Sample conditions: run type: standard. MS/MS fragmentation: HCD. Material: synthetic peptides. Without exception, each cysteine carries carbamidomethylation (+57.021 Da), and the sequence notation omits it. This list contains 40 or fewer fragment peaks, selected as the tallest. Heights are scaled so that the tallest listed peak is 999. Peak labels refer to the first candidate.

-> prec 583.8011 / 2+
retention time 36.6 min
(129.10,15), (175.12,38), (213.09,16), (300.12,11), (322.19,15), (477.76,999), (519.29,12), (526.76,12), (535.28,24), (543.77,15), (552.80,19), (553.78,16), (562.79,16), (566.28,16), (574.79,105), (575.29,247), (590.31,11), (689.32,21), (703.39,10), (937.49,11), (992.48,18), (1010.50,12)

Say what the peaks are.
175.12 y1
213.09 b2
300.12 b3
322.19 y2
477.76 y7++
526.76 y8-NH3++
535.28 y8++
574.79 precursor-H2O++
575.29 precursor-NH3++
590.31 y4-NH3
689.32 b6
703.39 y5-NH3
937.49 y7-NH3
992.48 b8

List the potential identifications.
  PDSFLERFR: 99%

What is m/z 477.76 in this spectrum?
Ion: y7++. m/z: 477.76. Corresponds to the last 7 residues (SFLERFR), charge 2+.

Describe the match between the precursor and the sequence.
The calculated m/z equals 583.8013; accordingly, the error equals -0.3 ppm.

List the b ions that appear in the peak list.
b2, b3, b6 and b8.

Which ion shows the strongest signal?
Assignment for m/z 477.76: y7++, i.e. the last 7 residues (SFLERFR), charge 2+.